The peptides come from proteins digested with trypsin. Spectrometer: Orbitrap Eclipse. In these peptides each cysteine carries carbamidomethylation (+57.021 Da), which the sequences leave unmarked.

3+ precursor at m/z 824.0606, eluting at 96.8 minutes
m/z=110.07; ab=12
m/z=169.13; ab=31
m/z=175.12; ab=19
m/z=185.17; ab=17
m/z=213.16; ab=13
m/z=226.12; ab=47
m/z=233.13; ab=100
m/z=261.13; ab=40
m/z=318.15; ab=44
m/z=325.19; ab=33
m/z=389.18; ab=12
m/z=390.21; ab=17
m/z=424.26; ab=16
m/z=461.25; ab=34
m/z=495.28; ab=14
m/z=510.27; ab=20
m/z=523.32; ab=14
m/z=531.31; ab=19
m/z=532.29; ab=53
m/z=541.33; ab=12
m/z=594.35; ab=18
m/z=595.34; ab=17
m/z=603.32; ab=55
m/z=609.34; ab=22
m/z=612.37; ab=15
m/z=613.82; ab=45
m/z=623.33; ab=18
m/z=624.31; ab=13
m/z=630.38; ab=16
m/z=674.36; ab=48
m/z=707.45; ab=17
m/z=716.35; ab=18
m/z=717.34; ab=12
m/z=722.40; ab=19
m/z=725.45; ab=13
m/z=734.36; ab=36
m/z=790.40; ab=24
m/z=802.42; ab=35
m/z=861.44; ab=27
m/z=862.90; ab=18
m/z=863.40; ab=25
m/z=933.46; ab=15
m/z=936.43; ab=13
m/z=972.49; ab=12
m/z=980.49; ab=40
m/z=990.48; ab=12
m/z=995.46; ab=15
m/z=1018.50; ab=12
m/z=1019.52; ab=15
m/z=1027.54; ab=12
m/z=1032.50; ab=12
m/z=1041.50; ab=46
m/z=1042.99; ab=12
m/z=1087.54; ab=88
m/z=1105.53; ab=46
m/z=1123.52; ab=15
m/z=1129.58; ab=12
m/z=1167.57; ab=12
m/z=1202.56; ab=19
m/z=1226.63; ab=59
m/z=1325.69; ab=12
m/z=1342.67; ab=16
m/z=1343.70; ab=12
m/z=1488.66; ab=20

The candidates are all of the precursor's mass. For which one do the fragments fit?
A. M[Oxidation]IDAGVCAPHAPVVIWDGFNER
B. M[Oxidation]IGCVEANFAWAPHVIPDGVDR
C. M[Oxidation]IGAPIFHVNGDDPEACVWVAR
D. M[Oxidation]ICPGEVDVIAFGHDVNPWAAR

Choice C (M[Oxidation]IGAPIFHVNGDDPEACVWVAR).

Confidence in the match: near certain
Ion assignments: imm H (110.07) | y1 (175.12) | internal-GAP (226.12) | a2 (233.13) | b2 (261.13) | b3 (318.15) | b4-CH4SO (325.19) | b4 (389.18) | y4 (531.31) | y5 (630.38) | y6 (790.40) | y7 (861.44) | y15++ (862.90) | y15++ iso1 (863.40) | y16++ (936.43) | y8 (990.48) | y18-H2O++ (1032.50) | y18++ (1041.50) | y9 (1087.54) | y20++ (1105.53) | y10 (1202.56) | y13 (1488.66)